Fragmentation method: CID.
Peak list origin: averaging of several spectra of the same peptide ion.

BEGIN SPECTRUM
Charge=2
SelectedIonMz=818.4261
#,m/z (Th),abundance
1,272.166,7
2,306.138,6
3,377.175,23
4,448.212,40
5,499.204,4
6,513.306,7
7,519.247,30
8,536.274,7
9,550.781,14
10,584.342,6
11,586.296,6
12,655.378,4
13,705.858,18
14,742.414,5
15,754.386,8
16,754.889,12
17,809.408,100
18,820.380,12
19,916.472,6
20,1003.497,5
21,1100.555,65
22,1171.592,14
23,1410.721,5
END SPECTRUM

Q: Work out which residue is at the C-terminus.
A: R = arginine.

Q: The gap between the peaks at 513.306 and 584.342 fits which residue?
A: The step is 71.036; alanine (A) has residue mass 71.037 and matches it.

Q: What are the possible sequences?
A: QPPAAAPSSSSAAAAVPR 0.99

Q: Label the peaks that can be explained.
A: 809.408 is prec-H2O++; 1100.555 is y12+; 448.212 is b5-NH3+; 519.247 is b6-NH3+; 377.175 is b4-NH3+; 705.858 is y16++; 550.781 is y12++; 1171.592 is y13+; 754.889 is y17++ isotope; 754.386 is y17++; 272.166 is y2+; 536.274 is b6+; 513.306 is y5+; 916.472 is y10+; 306.138 is b3-NH3+; 584.342 is y6+; 586.296 is y13++; 1003.497 is y11+; 1410.721 is y16+; 742.414 is y8+; 655.378 is y7+